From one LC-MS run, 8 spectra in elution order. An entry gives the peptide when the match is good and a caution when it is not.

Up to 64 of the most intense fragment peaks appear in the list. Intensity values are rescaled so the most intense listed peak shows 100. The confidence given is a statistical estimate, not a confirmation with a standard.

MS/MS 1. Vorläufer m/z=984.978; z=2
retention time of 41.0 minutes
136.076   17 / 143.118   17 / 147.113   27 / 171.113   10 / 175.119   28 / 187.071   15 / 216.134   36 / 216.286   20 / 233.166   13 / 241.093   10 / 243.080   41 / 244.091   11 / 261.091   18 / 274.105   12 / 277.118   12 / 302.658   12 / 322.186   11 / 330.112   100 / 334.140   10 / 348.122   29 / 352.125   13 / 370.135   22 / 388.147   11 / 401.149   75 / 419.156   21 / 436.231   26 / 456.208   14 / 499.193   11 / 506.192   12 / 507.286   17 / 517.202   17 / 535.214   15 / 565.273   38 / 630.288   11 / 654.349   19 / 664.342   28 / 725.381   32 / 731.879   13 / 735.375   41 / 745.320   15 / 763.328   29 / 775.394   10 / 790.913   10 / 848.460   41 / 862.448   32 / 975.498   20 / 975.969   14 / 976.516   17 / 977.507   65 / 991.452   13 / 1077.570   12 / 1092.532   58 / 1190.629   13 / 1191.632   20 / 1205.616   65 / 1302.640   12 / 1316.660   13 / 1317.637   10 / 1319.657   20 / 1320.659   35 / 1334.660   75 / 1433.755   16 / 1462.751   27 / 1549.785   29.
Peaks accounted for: y1 +K at 147.113; y5 at 507.286; y6 +F at 654.349; y7 +A at 725.381; y8 +H at 862.448; y11 +NTL at 1190.629; y12 +E at 1319.657; b5 at 388.147; b6 +F at 535.214; y12-NH3 at 1302.640; b4-H2O at 241.093; b5-H2O at 370.135; b6-H2O at 517.202; b7-H2O at 630.288; y11 isotope at 1191.632; y12 isotope at 1320.659
Likeliest peptide: GGSGEFIENTLHAFSSSVK picked at isotope +2
Probability: 70%
Close rivals: GGSGEFIEN(deam)TLHAFSSSVK picked at isotope +1 (prob. 25%)
Either deamidation, or the instrument picked a heavier isotope.
Protein: Glycerophosphodiester phosphodiesterase (EmuJ_001094000, A0A068YIS8)

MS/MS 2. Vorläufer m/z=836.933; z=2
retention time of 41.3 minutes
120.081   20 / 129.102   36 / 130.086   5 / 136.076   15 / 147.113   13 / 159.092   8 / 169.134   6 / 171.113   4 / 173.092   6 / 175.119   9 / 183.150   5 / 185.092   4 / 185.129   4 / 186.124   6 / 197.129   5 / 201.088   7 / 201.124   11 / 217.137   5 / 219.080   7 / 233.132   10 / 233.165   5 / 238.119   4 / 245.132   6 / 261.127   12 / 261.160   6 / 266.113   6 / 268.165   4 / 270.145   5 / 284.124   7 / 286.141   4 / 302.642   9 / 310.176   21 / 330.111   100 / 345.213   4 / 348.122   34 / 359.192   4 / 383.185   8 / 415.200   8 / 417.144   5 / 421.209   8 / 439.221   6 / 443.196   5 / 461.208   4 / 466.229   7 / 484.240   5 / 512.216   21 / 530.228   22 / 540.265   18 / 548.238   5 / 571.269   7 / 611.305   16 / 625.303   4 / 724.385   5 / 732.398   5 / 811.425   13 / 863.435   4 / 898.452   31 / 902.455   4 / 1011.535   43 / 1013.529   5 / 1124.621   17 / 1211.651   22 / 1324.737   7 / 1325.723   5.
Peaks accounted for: y1 +K at 147.113; y2 +Y at 310.176; y3 +E at 439.221; y4 +T at 540.265; y5 +A at 611.305; y6 +L at 724.385; y7 +S at 811.425; y8 +S at 898.452; y9 +I at 1011.535; y10 +I at 1124.621; y11 +S at 1211.651; y12 +L at 1324.737; b2 +EA at 201.088; b3 +M(ox) at 348.122; b4 +L at 461.208; b5 +S at 548.238; y1-H2O at 129.102; y1-NH3 at 130.086; y3-H2O at 421.209; b3-CH4SO at 284.124; b3-H2O at 330.111; b4-H2O at 443.196; b5-CH4SO at 484.240; b5-H2O at 530.228; a2 at 173.092; internal LA at 185.129; internal LS at 201.124; internal AM(ox) at 219.080; internal M(ox)L-CO at 233.132; internal M(ox)L at 261.127; internal SSLA at 359.192; immonium Y at 136.076
Likeliest peptide: EAM(ox)LSIISSLATEYK picked at isotope +1
Probability: 99%
Bonds covered: 13 of 14 | Protein: Sj ts4 protein (EmuJ_000393000, A0A068XWY5)

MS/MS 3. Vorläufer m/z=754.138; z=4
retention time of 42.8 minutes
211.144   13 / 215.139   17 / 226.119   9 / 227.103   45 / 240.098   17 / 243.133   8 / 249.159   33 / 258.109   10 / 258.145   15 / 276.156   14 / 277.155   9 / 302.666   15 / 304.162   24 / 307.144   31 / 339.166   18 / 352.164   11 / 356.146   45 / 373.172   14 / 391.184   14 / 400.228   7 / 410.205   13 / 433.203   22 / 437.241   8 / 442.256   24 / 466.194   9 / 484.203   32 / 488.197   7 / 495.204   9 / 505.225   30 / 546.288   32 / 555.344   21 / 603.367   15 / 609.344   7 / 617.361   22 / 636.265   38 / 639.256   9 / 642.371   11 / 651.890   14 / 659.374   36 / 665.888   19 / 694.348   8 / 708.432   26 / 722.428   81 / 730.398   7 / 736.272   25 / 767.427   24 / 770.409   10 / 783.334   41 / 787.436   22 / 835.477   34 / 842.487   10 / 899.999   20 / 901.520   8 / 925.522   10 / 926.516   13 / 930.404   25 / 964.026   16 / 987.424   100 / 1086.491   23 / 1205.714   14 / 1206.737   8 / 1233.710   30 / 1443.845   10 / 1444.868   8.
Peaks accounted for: y2 +EK at 276.156; y3 +D at 391.184; y4 +N at 505.225; y5 +M at 636.265; y6 +F at 783.334; y7 +F at 930.404; y8 +G at 987.424; y9 +V at 1086.491; b3 +VWR at 442.256; b4 +L at 555.344; b6 +PD at 767.427; b11 at 1233.710; b11 2+ at 617.361; b12 2+ +P at 665.888; b13 +L at 1443.845; b13 2+ at 722.428; b15 2+ +PE at 835.477; b16 2+ +E at 899.999; b17 2+ +Q at 964.026; y2-H2O at 258.145; y3-H2O at 373.172; y4-NH3 at 488.197; a11 at 1205.714; internal LP at 211.144; internal GPA at 226.119; internal PE at 227.103; internal EQ-H2O at 240.098; internal EQ at 258.109; internal GFF at 352.164; internal PEE at 356.146; internal PLPE at 437.241; internal PEEQ at 484.203
Likeliest peptide: VWRLPDKGPAIPLPEEQVGFFMNDEK picked at isotope +1
Probability: 99%
Bonds covered: 16 of 25 | Protein: Gelsolin (EmuJ_000882300, A0A068Y9I0)

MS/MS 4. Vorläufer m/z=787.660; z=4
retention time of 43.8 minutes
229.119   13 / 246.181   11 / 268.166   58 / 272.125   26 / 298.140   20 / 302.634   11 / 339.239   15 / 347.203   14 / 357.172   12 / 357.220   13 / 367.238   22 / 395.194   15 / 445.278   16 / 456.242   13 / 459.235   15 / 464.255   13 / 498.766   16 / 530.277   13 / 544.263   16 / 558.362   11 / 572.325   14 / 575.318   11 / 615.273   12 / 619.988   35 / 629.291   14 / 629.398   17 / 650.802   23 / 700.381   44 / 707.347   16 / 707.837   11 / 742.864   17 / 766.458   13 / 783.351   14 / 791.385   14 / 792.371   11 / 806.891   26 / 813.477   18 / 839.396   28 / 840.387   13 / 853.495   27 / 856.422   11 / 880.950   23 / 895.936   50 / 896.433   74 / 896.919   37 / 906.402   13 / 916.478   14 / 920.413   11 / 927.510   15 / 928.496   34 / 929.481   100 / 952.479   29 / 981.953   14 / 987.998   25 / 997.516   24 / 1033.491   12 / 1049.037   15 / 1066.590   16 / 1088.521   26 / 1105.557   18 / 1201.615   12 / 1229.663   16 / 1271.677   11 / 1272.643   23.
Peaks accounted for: y2 +VK at 246.181; y4 +AQ at 445.278; y5 +L at 558.362; y6 +A at 629.398; y7 +H at 766.458; y8 +S at 853.495; y10 +NV at 1066.590; y11 +Y at 1229.663; y16 2+ at 880.950; y17 2+ +P at 929.481; y17 3+ at 619.988; b9 at 1105.557; b4-NH3 at 459.235; b5-NH3 at 572.325; b6-NH3 at 700.381; b8-H2O at 927.510; b8-NH3 at 928.496; b8-H2O 2+ at 464.255; b9-NH3 at 1088.521; b10-NH3 at 1201.615; b11-NH3 at 1272.643; internal ID at 229.119; internal AEA at 272.125; internal PAE at 298.140; internal PPAE at 395.194; internal PPAEAY at 629.291
Likeliest peptide: QPLHLQIDC(cam)LAPPAEAYYNVSHALAQVK picked at isotope +1
Probability: 90%
Bonds covered: 11 of 27 | Protein: KH domain containing RNA binding signal (EmuJ_000507000, A0A068XZB5)

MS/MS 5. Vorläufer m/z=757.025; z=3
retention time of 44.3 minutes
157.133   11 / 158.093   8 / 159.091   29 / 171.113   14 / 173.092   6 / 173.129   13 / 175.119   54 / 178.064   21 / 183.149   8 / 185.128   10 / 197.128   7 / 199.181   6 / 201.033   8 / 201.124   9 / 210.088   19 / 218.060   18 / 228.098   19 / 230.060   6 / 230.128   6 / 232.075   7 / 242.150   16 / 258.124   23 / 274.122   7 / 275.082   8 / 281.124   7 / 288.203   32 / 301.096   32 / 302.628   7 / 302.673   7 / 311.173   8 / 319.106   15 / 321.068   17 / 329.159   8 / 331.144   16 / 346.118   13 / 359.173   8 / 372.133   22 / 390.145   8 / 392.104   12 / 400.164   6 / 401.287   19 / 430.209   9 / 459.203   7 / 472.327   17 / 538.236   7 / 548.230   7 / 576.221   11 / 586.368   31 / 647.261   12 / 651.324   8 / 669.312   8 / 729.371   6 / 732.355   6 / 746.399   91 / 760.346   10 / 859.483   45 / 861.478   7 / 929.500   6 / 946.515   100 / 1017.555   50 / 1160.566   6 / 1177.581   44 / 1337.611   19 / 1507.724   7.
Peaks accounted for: y1 +R at 175.119; y2 +L at 288.203; y3 +I at 401.287; y4 +A at 472.327; y5 +N at 586.368; y6 +C(cam) at 746.399; y7 +L at 859.483; y8 +S at 946.515; y9 +A at 1017.555; y10 +C(cam) at 1177.581; y11 +C(cam) at 1337.611; y11 2+ at 669.312; y13 +GL at 1507.724; b2 +GC(cam) at 218.060; b3 +T at 319.106; b4 +A at 390.145; b5 +W at 576.221; b6 +A at 647.261; b7 +I at 760.346; y1-NH3 at 158.093; y6-NH3 at 729.371; y10-NH3 at 1160.566; b3-H2O at 301.096; b4-H2O at 372.133; a5 at 548.230; a7 at 732.355; internal AI-CO at 157.133; internal IG at 171.113; internal TA at 173.092; internal SL-CO at 173.129; internal AI at 185.128; internal SL at 201.124; internal AW-CO at 230.128; internal C(cam)A at 232.075; internal AIG at 242.150; internal AW at 258.124; internal LC(cam) at 274.122; internal C(cam)N at 275.082; internal C(cam)C(cam) at 321.068; internal AWA at 329.159; internal GLC(cam) at 331.144; internal C(cam)NA at 346.118; internal TAW at 359.173; internal C(cam)C(cam)A at 392.104; internal TAWA at 430.209; internal LC(cam)NA at 459.203; immonium W at 159.091
Likeliest peptide: GC(cam)TAWAIGLC(cam)C(cam)ASLC(cam)NAILR picked at isotope +2
Probability: 99%
Bonds covered: 17 of 19 | Protein: L-lactate dehydrogenase (U6HPC6)

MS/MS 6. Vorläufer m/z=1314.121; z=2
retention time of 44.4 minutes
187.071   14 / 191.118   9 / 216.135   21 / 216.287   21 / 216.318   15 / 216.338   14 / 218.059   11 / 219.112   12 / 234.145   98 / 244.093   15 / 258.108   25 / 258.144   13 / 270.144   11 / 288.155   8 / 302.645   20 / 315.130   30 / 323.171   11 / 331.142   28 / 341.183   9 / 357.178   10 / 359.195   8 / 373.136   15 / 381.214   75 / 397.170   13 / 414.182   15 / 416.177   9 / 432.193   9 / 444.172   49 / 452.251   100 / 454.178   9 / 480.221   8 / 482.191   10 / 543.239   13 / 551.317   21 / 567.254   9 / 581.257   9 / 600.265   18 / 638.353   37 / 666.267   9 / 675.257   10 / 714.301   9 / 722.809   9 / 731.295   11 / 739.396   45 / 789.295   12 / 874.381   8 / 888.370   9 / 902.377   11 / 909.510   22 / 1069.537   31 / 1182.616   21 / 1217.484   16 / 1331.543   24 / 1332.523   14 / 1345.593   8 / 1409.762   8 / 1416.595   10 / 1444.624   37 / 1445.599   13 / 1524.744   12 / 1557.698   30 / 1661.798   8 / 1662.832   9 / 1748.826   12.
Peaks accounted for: y2 +SK at 234.145; y3 +F at 381.214; y4 +A at 452.251; y5 +V at 551.317; y6 +S at 638.353; y7 +T at 739.396; y9 +GI at 909.510; y10 +C(cam) at 1069.537; y11 +I at 1182.616; y13 +NI at 1409.762; b2 +AD at 187.071; b3 +Q at 315.130; b4 +E at 444.172; b5 +V at 543.239; b6 +G at 600.265; b7 +M at 731.295; b11 at 1217.484; b12 +N at 1331.543; b12 2+ at 666.267; b13 +I at 1444.624; b13 2+ at 722.809; b14 +I at 1557.698; y2-H2O at 216.135; b13-NH3 2+ at 714.301; a4 at 416.177; internal AF-CO at 191.118; internal C(cam)G at 218.059; internal AF at 219.112; internal DQ at 244.093; internal QE at 258.108; internal SVA at 258.144; internal TSV-H2O at 270.144; internal TSV at 288.155; internal IC(cam)G at 331.142; internal QEV at 357.178; internal GITS at 359.195; internal DQE at 373.136; internal C(cam)GIT at 432.193; internal HDNI at 480.221
Likeliest peptide: ADQEVGMFSHDNIIC(cam)GITSVAFSK picked at isotope +1
Probability: 99%
Bonds covered: 17 of 23 | Protein: Guanine nucleotide-binding protein subunit beta (EmuJ_000200300, A0A087W0Z5)

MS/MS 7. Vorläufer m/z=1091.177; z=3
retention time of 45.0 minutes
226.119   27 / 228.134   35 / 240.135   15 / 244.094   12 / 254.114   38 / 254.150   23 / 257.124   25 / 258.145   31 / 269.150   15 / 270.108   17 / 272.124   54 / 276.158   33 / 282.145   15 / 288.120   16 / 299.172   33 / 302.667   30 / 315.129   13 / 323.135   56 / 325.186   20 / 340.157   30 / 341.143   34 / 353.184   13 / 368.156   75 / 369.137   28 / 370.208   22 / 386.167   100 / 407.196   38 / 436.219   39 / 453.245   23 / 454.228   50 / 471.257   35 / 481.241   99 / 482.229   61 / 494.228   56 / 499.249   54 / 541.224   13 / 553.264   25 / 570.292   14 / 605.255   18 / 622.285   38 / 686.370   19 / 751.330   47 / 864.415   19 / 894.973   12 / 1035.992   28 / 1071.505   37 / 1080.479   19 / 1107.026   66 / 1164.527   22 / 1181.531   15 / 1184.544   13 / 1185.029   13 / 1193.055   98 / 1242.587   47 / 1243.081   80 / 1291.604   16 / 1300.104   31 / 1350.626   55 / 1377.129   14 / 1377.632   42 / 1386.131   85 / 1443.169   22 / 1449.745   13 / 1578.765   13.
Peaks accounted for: y2 +EK at 276.158; y3 +M at 407.196; y4 +S at 494.228; y5 +Q at 622.285; y6 +E at 751.330; y7 +I at 864.415; y9 +SE at 1080.479; y10 +T at 1181.531; y18 2+ at 1035.992; y19 2+ +A at 1071.505; y20 2+ +A at 1107.026; y21 2+ +D at 1164.527; y22 2+ +G at 1193.055; y23 2+ +V at 1242.587; y24 2+ +D at 1300.104; y25 2+ +T at 1350.626; y26 2+ +A at 1386.131; b3 +EAA at 272.124; b4 +N at 386.167; b5 +I at 499.249; b6 +A at 570.292; y2-H2O at 258.145; y5-NH3 at 605.255; y22-NH3 2+ at 1184.544; y24-NH3 2+ at 1291.604; y26-H2O 2+ at 1377.129; y26-NH3 2+ at 1377.632; b3-H2O at 254.114; b4-H2O at 368.156; b4-NH3 at 369.137; b5-H2O at 481.241; b5-NH3 at 482.229; b6-NH3 at 553.264; a5 at 471.257; internal NI at 228.134; internal GDA at 244.094; internal AAN at 257.124; internal ATD-H2O at 270.108; internal ATD at 288.120; internal ANI at 299.172; internal GDAA at 315.129; internal AANI at 370.208; y23 2+ isotope at 1243.081
Likeliest peptide: EAANIATDVGDAAGTEELRGFTSEIEQSMEK picked at isotope +2
Probability: 99%
Bonds covered: 19 of 30 | Protein: Talin 2 (EmuJ_001166200, A0A068XTY4)

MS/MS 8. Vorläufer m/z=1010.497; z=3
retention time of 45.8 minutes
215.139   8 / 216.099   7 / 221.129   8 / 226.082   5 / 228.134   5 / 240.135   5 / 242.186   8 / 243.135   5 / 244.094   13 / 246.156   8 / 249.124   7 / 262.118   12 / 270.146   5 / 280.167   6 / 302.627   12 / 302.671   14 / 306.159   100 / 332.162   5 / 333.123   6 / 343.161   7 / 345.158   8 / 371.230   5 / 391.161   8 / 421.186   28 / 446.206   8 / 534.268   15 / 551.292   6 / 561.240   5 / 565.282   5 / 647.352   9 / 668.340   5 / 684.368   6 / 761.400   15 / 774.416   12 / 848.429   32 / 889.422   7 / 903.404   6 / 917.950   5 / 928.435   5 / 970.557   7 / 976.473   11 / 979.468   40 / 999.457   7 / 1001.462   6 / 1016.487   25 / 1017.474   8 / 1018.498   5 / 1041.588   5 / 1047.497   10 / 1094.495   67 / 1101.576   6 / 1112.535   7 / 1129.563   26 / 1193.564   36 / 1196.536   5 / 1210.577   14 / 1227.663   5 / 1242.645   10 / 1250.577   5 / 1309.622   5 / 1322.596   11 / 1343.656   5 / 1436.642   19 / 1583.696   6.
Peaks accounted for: y2 +MR at 306.159; y3 +D at 421.186; y4 +I at 534.268; y5 +L at 647.352; y6 +N at 761.400; y7 +S at 848.429; y8 +M at 979.468; y9 +D at 1094.495; y10 +V at 1193.564; y11 +E at 1322.596; y12 +N at 1436.642; y13 +F at 1583.696; b2 +LK at 242.186; b3 +E at 371.230; b6 +AQN at 684.368; b9 +TC(cam)A at 1016.487; b10 +I at 1129.563; b10 2+ at 565.282; b11 +L at 1242.645; b16 2+ at 917.950; b9-NH3 at 999.457; b10-NH3 at 1112.535; a10 at 1101.576; internal LT at 215.139; internal NT at 216.099; internal TF-CO at 221.129; internal NE-H2O at 226.082; internal NL at 228.134; internal NE at 244.094; internal TF at 249.124; internal FN at 262.118; internal TC(cam)A at 333.123; internal NEV at 343.161; internal C(cam)AI at 345.158; internal FNE at 391.161; internal TC(cam)AI at 446.206
Likeliest peptide: LKEAQNTC(cam)AILTTFNEVDMSNLIDMR picked at isotope +2
Probability: 99%
Bonds covered: 18 of 25 | Protein: Dihydrolipoyllysine-residue succinyltransferase component of 2-oxoglutarate dehydrogenase complex, mitochondrial (EmuJ_000851500, A0A068YCB5)

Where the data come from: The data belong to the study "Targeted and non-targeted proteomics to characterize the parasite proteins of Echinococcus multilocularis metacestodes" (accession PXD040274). Taxonomy: Echinococcus multilocularis. Experimental condition: material: metacestode vesicle tissue; method: nanoLC C18, Q Exactive, data-dependent label-free. For digestion, trypsin was used. Fragment ions were generated by HCD.